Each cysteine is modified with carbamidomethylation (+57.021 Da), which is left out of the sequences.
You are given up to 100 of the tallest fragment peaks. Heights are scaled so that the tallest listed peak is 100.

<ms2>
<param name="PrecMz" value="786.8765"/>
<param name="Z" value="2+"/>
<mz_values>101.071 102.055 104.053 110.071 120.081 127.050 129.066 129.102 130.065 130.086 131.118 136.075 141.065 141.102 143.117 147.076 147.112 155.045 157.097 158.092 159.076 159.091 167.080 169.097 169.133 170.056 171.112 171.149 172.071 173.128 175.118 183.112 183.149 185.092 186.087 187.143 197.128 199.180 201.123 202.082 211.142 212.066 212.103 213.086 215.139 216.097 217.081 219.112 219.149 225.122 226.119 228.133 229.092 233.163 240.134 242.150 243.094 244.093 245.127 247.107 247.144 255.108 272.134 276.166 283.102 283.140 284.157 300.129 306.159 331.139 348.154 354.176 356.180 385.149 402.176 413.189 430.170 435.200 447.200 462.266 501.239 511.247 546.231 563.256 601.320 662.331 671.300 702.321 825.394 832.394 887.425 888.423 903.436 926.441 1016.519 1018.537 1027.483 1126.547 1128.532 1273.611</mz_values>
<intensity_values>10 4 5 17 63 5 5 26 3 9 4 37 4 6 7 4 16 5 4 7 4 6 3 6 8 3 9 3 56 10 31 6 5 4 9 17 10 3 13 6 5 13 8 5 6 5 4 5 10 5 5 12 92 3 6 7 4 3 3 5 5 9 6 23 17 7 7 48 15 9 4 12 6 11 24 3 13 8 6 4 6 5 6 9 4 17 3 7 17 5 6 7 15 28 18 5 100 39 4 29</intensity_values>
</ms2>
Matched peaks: 175.118 -> y1+ +R; 306.159 -> y2+ +M; 435.200 -> y3+ +E; 563.256 -> y4+ +Q; 662.331 -> y5+ +V; 825.394 -> y6+ +Y; 926.441 -> y7+ +T; 1027.483 -> y8+ +T; 1126.547 -> y9+ +V; 1273.611 -> y10+ +F; 172.071 -> b2+ +NG; 229.092 -> b3+ +G; 300.129 -> b4+ +A; 447.200 -> b5+ +F; 158.092 -> y1-NH3+; 546.231 -> y4-NH3+; 155.045 -> b2-NH3+; 212.066 -> b3-NH3+; 283.102 -> b4-NH3+; 430.170 -> b5-NH3+; 272.134 -> a4+; 129.066 -> GA internal; 173.128 -> VT-CO internal; 183.112 -> VT-H2O internal; 186.087 -> GGA internal; 201.123 -> VT internal; 219.112 -> AF internal; 219.149 -> FV-CO internal; 228.133 -> VQ internal; 247.144 -> FV internal; 101.071 -> imm(Q); 102.055 -> imm(E); 104.053 -> imm(M); 120.081 -> imm(F); 136.075 -> imm(Y)
Proposed sequence: NGGAFVTTYVQEMR, confident, 99%
Modified residues: none | Calculated mass: 1571.7402 Da | Error: -1.1 ppm | Matched intensity: 61% | Observed mass: 1571.738 Da

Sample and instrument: Digested with trypsin. Spectra were acquired on Q Exactive. Fragments with a clear isotope pattern were recalculated as singly charged ions.